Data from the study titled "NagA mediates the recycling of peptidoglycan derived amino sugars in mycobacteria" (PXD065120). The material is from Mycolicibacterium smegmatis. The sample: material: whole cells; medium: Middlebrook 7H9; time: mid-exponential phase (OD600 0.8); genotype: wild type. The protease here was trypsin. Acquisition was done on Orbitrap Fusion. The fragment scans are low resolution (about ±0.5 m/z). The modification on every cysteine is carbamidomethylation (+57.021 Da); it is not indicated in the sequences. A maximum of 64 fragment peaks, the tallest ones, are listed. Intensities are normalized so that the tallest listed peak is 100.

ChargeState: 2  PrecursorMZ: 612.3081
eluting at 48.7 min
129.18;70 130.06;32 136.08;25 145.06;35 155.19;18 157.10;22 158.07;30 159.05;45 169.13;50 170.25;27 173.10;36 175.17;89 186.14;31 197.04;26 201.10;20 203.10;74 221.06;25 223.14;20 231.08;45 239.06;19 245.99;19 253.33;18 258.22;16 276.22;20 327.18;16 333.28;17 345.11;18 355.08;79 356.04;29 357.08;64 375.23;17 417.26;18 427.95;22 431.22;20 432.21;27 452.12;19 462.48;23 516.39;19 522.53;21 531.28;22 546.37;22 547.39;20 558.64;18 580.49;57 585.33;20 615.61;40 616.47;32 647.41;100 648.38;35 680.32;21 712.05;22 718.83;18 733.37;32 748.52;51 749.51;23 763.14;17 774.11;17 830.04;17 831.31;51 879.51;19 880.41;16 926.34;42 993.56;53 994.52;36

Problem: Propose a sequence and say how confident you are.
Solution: TENMTPYLVR (0.99)

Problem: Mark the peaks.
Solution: imm Y at 136.08; y1-18 at 157.10; y1 at 175.17; a2 at 203.10; b2 at 231.08; b3-18 at 327.18; b3 at 345.11; y5 at 647.41; y5 13C at 648.38; y6 at 748.52; y6 13C at 749.51; y7 at 879.51; y8 at 993.56; y8 13C at 994.52

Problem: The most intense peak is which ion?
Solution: m/z 647.41 is identified as y5, representing the last 5 residues (PYLVR), charge 1+.